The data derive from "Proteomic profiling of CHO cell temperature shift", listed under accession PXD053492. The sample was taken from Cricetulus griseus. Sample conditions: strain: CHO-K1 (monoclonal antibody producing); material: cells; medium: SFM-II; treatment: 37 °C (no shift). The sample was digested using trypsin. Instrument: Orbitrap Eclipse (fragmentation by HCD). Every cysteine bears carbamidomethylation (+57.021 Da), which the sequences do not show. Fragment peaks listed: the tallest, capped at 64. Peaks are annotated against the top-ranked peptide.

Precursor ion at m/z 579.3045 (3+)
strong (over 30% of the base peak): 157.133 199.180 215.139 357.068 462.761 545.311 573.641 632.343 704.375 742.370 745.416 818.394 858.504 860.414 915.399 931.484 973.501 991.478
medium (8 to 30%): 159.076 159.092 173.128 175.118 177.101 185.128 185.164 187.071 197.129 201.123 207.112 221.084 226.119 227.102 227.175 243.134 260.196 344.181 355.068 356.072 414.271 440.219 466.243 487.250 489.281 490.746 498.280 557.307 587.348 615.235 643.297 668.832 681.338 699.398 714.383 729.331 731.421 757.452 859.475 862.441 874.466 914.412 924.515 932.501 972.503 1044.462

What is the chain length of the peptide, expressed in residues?
It contains 17 residues.

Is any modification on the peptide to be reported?
The answer is no.

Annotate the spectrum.
| m/z | ion |
|---|---|
| 260.196 | y2 +IK |
| 545.311 | y5 +PGM |
| 632.343 | y6 +S |
| 745.416 | y7 +I |
| 874.466 | y8 +E |
| 931.484 | y9 +G |
| 466.243 | y9 2+ |
| 557.307 | b6 |
| 704.375 | b7 +F |
| 862.441 | b9 +TG |
| 991.478 | b10 +E |
| 344.181 | b7-NH3 2+ |
| 487.250 | b10-H2O 2+ |
| 573.641 | p-NH3 3+ |

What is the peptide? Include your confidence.
KVNSGAFTGEISPGMIK
Reliability: 99%
Close rivals: none close

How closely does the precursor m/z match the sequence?
Error in ppm: -3.3 (calculated m/z 579.3064).

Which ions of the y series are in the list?
y2, y5, y6, y7, y8 and y9.